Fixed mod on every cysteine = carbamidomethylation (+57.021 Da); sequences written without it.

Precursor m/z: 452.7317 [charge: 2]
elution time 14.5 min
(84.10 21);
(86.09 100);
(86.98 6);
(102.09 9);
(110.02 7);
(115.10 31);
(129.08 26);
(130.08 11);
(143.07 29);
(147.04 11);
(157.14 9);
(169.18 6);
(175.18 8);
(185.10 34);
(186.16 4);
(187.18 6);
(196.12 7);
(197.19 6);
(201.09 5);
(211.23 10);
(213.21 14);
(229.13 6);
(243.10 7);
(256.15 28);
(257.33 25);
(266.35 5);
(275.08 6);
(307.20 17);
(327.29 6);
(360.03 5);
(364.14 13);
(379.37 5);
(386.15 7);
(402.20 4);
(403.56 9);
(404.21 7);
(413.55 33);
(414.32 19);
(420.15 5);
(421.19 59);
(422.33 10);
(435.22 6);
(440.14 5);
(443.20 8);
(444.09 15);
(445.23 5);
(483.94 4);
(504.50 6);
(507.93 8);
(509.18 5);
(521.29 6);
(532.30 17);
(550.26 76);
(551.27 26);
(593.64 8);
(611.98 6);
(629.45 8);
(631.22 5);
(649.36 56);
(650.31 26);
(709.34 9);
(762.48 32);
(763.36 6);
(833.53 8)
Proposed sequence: AALVEGGCK (99%)
Modifications: only the fixed ones | Formula: C37H65N11O13S | Intensity explained: 61% | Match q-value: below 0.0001 | Protein's organism: Toxoplasma gondii | Observed mass: 903.449 Da | Stretches of unproven order: none
Identified fragments: 86.09 -> imm L/I; 115.10 -> a2; 129.08 -> y1-18; 143.07 -> b2; 147.04 -> y1; 211.23 -> y4^2; 256.15 -> b3; 307.20 -> y2; 327.29 -> a4; 364.14 -> y3; 404.21 -> y4-17; 421.19 -> y4; 422.33 -> y4 iso1; 532.30 -> y5-18; 550.26 -> y5; 551.27 -> y5 iso1; 631.22 -> y6-18; 649.36 -> y6; 650.31 -> y6 iso1; 762.48 -> y7; 763.36 -> y7 iso1; 833.53 -> y8

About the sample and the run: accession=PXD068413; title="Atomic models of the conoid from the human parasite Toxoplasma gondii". Derived from Toxoplasma gondii. For digestion, trypsin was used. The experiment used Orbitrap Eclipse as its mass spectrometer. Fragments were measured at unit resolution, so match them within 0.5 m/z.